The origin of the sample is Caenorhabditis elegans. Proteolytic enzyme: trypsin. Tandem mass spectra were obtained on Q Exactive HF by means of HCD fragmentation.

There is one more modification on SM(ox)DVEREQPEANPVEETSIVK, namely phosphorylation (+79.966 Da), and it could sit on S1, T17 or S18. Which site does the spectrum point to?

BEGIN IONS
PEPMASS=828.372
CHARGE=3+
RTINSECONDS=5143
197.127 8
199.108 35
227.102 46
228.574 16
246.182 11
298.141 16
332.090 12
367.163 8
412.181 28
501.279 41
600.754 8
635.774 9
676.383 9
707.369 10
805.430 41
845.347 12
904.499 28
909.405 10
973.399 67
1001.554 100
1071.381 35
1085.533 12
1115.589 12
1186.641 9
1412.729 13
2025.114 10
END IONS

S1 is the modified position, so the peptide reads S(ph)M(ox)DVEREQPEANPVEETSIVK. The ions y(9)(2+) at 501.279, y(7) at 805.430 and y(9) at 1001.554 fit S1 and not T17. Checked against y(9)(2+) at 501.279, y(7) at 805.430 and y(9) at 1001.554: S1 fits, no fit for S18.

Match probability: 99%
Fragment matches:
m/z 197.127: internal PV
m/z 199.108: internal PE-28
m/z 227.102: internal PE
m/z 246.182: y(2)
m/z 298.141: internal PEA
m/z 332.090: b(3)-98
m/z 412.181: internal PEAN
m/z 501.279: y(9)(2+)
m/z 635.774: b(11)-98(2+)
m/z 676.383: y(6)
m/z 805.430: y(7)
m/z 845.347: b(7)-98
m/z 904.499: y(8)
m/z 973.399: b(8)-98
m/z 1001.554: y(9)
m/z 1071.381: b(8)
m/z 1115.589: y(10)
m/z 1186.641: y(11)
m/z 1412.729: y(13)